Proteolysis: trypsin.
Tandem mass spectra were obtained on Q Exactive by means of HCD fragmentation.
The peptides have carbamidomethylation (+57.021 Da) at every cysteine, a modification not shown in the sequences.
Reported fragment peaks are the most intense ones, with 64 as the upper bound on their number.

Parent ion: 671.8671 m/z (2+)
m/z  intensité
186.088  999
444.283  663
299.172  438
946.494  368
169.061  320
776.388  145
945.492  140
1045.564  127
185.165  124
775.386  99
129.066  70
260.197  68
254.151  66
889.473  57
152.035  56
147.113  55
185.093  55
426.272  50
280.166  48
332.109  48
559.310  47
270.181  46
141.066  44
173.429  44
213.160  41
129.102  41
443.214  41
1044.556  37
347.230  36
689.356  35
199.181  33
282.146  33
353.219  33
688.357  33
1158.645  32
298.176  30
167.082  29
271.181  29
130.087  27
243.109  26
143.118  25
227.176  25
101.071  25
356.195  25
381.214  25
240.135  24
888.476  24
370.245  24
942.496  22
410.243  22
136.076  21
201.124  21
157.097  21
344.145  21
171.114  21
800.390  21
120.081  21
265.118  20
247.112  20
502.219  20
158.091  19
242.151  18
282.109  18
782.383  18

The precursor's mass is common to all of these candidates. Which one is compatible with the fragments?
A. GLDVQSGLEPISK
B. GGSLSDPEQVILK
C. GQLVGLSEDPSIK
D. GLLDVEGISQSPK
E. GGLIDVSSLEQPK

Option C, GQLVGLSEDPSIK.

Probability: 0.99
Explained peaks:
Q immonium: 101.071
y1-H2O: 129.102
y1-NH3: 130.087
GL-CO internal: 143.118
y1: 147.113
VG internal: 157.097
a2: 158.091
PS-H2O internal: 167.082
b2-NH3: 169.061
GL internal: 171.114
PS internal: 185.093
LV-CO internal: 185.165
b2: 186.088
LS internal: 201.124
LV internal: 213.160
QL internal: 242.151
y2: 260.197
LVG internal: 270.181
PSI-H2O internal: 280.166
b3-NH3: 282.146
PSI internal: 298.176
b3: 299.172
SED internal: 332.109
y3: 347.230
b4-NH3: 381.214
y4-H2O: 426.272
y4: 444.283
y5: 559.310
y6: 688.357
y7: 775.386
y8: 888.476
y9: 945.492
y10: 1044.556